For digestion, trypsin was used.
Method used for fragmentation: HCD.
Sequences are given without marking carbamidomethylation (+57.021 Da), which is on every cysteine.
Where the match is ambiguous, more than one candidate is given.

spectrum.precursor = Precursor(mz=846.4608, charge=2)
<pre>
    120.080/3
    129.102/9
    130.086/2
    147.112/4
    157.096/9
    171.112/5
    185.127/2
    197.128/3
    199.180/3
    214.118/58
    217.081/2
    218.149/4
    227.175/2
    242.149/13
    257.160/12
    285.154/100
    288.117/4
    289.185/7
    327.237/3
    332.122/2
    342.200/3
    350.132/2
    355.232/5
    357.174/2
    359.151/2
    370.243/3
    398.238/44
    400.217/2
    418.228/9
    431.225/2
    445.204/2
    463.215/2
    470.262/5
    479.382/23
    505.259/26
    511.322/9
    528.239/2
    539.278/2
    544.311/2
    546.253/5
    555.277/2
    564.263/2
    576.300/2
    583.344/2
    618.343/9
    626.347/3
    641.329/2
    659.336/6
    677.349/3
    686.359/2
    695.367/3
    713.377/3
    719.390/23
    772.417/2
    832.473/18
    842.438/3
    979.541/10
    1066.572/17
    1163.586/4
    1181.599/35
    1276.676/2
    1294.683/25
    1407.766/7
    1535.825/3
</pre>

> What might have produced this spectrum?
(carb)-LGALLDSFITISEAAK
Conf.: 0.99

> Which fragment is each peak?
y1 +K = 147.112, y2 +A = 218.149, y3 +A = 289.185, y4 +E = 418.228, y5 +S = 505.259, y6 +I = 618.343, y7 +T = 719.390, y8 +I = 832.473, y9 +F = 979.541, y10 +S = 1066.572, y11 +D = 1181.599, y12 +L = 1294.683, y13 +L = 1407.766, y15 +GA = 1535.825, b1 +(carb)-L = 157.096, b2 +G = 214.118, b3 +A = 285.154, b4 +L = 398.238, b5 +L = 511.322, b6 +D = 626.347, b7 +S = 713.377, y1-NH3 = 130.086, y4-H2O = 400.217, y11-H2O = 1163.586, y12-H2O = 1276.676, b7-H2O = 695.367, b8-H2O = 842.438, a1 = 129.102, a3 = 257.160, a4 = 370.243, internal AL = 185.127, internal LL-CO = 199.180, internal SE = 217.081, internal LL = 227.175, internal GAL = 242.149, internal SEA = 288.117, internal DSF-H2O = 332.122, internal LLD = 342.200, internal DSF = 350.132, internal GALL = 355.232, internal SEAA = 359.151, internal LDSF = 463.215, imm(F) = 120.080